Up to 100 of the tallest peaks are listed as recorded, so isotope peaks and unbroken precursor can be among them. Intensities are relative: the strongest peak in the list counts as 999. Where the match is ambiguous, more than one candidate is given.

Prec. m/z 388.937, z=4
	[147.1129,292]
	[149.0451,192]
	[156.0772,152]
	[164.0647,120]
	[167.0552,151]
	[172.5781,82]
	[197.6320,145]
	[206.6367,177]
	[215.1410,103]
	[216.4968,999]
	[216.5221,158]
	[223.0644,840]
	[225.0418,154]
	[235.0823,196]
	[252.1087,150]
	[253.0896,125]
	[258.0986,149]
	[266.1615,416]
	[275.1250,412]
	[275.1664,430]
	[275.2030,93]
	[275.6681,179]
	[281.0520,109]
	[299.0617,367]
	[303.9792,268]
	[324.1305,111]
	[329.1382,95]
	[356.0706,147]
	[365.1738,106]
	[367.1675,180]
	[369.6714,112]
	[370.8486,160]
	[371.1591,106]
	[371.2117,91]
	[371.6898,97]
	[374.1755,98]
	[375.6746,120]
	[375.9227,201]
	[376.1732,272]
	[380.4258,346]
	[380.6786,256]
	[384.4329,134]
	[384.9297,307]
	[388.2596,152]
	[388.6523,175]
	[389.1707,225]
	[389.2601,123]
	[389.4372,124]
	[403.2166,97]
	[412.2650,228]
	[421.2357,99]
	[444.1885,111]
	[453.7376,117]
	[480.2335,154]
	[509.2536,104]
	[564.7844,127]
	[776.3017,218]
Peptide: NHHEEEIDHHKK (confidence 99%)
Elemental formula: C65H97N23O22; Calculated mass: 1551.7179 Da; Explained intensity: 24%; Bond coverage: 8 of 11; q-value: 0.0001; Precursor neutral mass: 1551.719 Da; Order taken from the database: H3-E5, I7-D8
Matched peaks: 147.11 is y1 | 206.64 is y3++ | 235.08 is b2-NH3 | 252.11 is b2 | 275.17 is y4++ | 275.20 is y2 | 275.67 is y4++ 13C | 324.13 is b5++ | 371.16 is b3-H2O | 384.43 is parent-H2O++++ | 403.22 is int(HHK) | 412.27 is y3 | 453.74 is y7++ | 480.23 is y11+++ | 509.25 is y8-H2O++ | 776.30 is b6

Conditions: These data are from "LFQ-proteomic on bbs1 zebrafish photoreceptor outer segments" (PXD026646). Taxonomy: Danio rerio. Recorded for this sample: material: photoreceptor outer segments (retina); genotype: bbs1 knockout; time: adult, 5 months; extract: sucrose gradient enriched outer segments. Proteins were digested with trypsin. Instrument: Q Exactive HF; fragmentation: HCD.